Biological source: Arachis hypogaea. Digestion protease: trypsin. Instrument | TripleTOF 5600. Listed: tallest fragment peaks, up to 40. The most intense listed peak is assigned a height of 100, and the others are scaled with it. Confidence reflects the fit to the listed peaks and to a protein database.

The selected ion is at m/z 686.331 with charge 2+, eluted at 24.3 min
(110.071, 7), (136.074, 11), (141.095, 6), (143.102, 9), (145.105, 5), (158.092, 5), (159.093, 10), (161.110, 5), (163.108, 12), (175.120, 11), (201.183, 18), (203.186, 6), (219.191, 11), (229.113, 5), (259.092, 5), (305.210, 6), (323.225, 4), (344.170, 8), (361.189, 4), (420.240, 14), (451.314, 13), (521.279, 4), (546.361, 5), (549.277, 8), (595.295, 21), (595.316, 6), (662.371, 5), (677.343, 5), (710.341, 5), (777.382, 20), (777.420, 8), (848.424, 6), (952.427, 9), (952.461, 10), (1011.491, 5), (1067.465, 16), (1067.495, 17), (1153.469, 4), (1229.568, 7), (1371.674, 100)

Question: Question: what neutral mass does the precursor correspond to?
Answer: Result 1370.647 Da; calc: (m/z − 1.00728) × 2.

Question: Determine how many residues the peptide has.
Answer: Length: 8 residues.

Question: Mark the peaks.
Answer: imm(Y) 136.074; y1-NH3 158.092; imm(W) 159.093; y1 175.120; tag ion 305.210; y2-NH3 344.170; b1 420.240; a2 521.279; b2 549.277; y4 595.295; b3 662.371; p-H2O²⁺ 677.343; b4 777.382; b5 848.424; y7 952.461; b6 1011.491; p 1371.674

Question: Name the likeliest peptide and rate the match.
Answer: (itraq8)-DEIDAYWR, 99%

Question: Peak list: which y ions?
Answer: y1, y4 and y7.

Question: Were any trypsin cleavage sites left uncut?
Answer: No.